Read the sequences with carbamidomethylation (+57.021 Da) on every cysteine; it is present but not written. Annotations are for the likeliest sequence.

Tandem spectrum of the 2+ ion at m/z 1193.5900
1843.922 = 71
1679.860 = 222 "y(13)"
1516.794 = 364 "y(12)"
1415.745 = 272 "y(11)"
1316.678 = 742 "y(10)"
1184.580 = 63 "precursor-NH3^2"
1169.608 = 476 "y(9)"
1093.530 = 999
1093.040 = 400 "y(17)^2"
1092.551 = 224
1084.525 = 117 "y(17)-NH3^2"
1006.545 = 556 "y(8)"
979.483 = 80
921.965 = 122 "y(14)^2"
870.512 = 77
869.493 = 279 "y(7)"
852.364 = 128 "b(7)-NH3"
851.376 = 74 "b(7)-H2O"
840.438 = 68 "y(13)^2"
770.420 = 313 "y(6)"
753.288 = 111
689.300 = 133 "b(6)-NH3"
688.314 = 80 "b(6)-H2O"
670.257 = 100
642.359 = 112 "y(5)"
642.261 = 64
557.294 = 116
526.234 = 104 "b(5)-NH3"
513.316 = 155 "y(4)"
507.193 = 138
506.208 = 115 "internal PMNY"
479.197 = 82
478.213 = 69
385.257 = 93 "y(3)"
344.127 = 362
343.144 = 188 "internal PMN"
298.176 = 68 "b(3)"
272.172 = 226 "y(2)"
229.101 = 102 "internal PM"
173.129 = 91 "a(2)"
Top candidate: SLPMNYYTVFYHVQEQLPR selected as M+1 (90%)
Mods: none; Backbone bonds with an ion: 15 of 18; From protein: 2-hydroxyacyl-CoA lyase 1 (HACL1, Q9UJ83); Protein positions: 372-390; Organism: Homo sapiens; Measured neutral mass: 2385.165 Da (M+1 peak)

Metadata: Species of origin: Homo sapiens. The protease here was trypsin. Fragmentation was carried out by HCD.